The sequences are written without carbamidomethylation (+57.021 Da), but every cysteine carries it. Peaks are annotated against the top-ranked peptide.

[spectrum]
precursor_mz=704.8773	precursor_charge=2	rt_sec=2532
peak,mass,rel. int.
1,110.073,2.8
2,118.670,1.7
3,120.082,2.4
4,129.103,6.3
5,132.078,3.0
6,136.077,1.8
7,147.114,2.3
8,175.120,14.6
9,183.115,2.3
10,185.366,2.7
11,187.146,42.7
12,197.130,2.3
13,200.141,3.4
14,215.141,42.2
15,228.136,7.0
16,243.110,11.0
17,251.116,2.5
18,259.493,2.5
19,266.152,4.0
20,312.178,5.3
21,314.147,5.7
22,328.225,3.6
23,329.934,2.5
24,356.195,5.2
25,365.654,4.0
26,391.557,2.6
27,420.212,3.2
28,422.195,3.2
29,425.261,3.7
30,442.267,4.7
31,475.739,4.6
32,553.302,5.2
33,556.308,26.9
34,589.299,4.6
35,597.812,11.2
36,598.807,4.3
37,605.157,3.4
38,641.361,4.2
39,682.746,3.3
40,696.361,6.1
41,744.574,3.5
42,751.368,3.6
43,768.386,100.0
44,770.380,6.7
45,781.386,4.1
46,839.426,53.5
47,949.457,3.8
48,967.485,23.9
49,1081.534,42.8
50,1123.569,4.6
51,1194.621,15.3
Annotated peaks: y6 at 768.386, y7 at 839.426, y9 at 1081.534, a2 at 187.146, b2 at 215.141, y4 at 556.308, y8 at 967.485, y10 at 1194.621, y1 at 175.120, y10 2+ at 597.812, internal-NQ at 243.110, internal-LN at 228.136, parent-NH3 2+ at 696.361, internal-NQA at 314.147, y2 at 312.178, internal-LNQ at 356.195, b5-NH3 at 553.302, b4 at 442.267, y8-NH3 2+ at 475.739, y10-NH3 2+ at 589.299, b6 at 641.361, y8-H2O at 949.457, y3 at 425.261, y6-NH3 at 751.368, b3 at 328.225, internal-LN-CO at 200.141, y7 2+ at 420.212, Imm-H at 110.073, b2-H2O at 197.130
Peptide candidates:
#1 TLLNQAPDMLHR - 0.99
Modifications: none
Theoretical neutral mass: 1407.7293 Da
Mass error: +7.6 ppm
Share of listed intensity explained: 86%
Bond coverage: 9 of 11
Source protein: Ras GTPase-activating protein-binding protein 1 (G3BP1, Q13283)
Location: 21-32
Organism: Homo sapiens
Order not fixed by the main ion series: T1-L2, P7-D8

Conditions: The sample was taken from Homo sapiens. The spectra were recorded with HCD fragmentation.